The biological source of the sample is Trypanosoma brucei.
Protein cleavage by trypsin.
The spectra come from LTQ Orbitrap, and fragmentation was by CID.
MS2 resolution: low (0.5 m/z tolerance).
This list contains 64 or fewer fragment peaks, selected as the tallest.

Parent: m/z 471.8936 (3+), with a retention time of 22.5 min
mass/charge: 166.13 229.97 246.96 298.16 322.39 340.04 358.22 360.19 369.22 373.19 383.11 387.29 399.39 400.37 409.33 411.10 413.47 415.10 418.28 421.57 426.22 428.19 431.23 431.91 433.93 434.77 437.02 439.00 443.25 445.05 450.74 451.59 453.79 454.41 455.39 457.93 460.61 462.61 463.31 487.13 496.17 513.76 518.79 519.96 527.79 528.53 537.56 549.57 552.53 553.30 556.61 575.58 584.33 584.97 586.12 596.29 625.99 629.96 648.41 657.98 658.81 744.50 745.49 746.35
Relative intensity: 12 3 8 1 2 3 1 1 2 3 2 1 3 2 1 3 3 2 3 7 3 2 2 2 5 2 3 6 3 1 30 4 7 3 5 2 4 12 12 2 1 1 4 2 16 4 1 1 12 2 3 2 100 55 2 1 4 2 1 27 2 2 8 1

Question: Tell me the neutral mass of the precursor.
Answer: A neutral mass of 1412.659 Da follows from (m/z − 1.00728) × 3.

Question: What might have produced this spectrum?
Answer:
1. VM[+15.9949]LEGAM[+15.9949]GDRFR, high

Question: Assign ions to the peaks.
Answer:
399.39	y6²⁺
463.31	y8²⁺
527.79	y9²⁺
584.33	y10²⁺
657.98	y11²⁺